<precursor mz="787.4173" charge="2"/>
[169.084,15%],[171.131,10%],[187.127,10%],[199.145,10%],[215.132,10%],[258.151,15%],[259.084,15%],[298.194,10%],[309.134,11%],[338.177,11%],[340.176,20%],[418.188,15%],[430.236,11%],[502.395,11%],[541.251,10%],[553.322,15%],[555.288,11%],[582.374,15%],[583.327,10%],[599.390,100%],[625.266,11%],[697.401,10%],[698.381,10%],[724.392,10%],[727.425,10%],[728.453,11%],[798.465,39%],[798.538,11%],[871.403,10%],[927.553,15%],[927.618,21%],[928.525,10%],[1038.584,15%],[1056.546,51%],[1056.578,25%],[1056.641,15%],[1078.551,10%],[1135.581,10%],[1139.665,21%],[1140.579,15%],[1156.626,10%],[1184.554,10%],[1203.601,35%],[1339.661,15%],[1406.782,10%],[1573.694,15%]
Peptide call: VASIM(ox)EEAQPLLTR (confidence 99%)
Precursor error: +1.2 ppm
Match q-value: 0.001
Order not fixed by the main ion series: V1-S3, P10-R14
Peak annotations: b3+ at 258.151; y5-NH3+ at 582.374; y5+ at 599.390; y6+ at 727.425; y7+ at 798.465; y8+ at 927.553; y9-H2O+ at 1038.584; y9+ at 1056.578; y10+ at 1203.601

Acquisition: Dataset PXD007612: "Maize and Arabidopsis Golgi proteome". Organisms in this study: Arabidopsis thaliana and Zea mays. The protein sample was treated with trypsin for digestion. Recorded on TripleTOF 5600.